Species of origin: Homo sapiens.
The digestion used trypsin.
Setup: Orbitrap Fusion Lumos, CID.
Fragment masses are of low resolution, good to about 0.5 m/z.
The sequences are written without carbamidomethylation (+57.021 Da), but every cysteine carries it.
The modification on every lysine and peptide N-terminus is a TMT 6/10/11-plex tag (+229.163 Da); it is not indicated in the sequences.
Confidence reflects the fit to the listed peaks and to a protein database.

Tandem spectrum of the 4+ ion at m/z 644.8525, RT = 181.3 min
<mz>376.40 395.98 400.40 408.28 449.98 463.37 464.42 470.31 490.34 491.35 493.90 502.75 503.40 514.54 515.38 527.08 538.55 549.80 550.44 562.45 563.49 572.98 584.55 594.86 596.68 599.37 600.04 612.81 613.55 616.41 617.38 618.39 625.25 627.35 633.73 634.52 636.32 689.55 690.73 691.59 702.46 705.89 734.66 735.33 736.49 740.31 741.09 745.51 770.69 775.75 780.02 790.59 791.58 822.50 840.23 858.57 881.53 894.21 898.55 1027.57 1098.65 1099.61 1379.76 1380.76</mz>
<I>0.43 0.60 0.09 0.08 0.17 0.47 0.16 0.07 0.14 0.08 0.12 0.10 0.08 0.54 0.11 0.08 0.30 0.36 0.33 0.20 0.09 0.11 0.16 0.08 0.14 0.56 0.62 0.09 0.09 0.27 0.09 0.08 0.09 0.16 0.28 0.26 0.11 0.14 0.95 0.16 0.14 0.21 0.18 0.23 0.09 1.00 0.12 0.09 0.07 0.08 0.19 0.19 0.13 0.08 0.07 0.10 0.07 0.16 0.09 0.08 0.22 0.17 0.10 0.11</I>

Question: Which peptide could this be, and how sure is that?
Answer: MPDEPVEAPALPAPAAPMVSK
Confidence: near certain, 99%

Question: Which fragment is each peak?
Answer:
ion	m/z
y1	376.40
y5++	395.98
b6++	449.98
y2	463.37
y2 isotope	464.42
b7++	514.54
y3	562.45
y3 isotope	563.49
y10++	599.37
b11++	690.73
b4	702.46
y13++	740.31
y14++	775.75
y5	790.59
y15++	840.23
b15++	858.57
b16++	894.21
b6	898.55
b7	1027.57
b8	1098.65
b8 isotope	1099.61
b11	1379.76
b11 isotope	1380.76

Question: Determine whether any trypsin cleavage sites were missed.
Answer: Count: 0.